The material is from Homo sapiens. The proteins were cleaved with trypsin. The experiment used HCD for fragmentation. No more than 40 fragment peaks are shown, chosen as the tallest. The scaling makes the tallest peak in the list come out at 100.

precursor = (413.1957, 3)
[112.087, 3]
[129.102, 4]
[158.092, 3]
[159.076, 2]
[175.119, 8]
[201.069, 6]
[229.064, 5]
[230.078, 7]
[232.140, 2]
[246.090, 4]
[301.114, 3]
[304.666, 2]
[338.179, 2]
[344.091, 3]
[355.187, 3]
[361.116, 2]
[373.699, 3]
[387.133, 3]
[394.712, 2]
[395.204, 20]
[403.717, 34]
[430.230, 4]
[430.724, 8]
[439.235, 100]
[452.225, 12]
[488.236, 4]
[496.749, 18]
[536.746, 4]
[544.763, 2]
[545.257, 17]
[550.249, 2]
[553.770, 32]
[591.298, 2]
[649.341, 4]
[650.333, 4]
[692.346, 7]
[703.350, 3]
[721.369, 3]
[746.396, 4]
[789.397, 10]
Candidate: MNDAPTRGYGR
ID confidence: 0.99
Modifications: none
Monoisotopic mass: 1236.5670 Da
Precursor error: -1.4 ppm
Cleavages seen: 10 of 10
Protein match: Alpha-N-acetylgalactosaminide alpha-2,6-sialyltransferase 5 (ST6GALNAC5, Q9BVH7)
Residues: 123-133
Taxon: Homo sapiens
Stretches of unproven order: none
Matched peaks:
112.087: imm. R-NH3
158.092: y1-NH3
175.119: y1
229.064: b2-NH3
230.078: ND internal
232.140: y2
246.090: b2
301.114: NDA internal
304.666: y5(2+)
344.091: b3-NH3
355.187: y6(2+)
361.116: b3
394.712: y7-H2O(2+)
395.204: y3
403.717: y7(2+)
430.230: y8-H2O(2+)
430.724: y8-NH3(2+)
439.235: y8(2+)
452.225: y4
488.236: y9-NH3(2+)
496.749: y9(2+)
544.763: y10-H2O(2+)
545.257: y10-NH3(2+)
553.770: y10(2+)
591.298: y5-NH3
692.346: y6-NH3
789.397: y7-NH3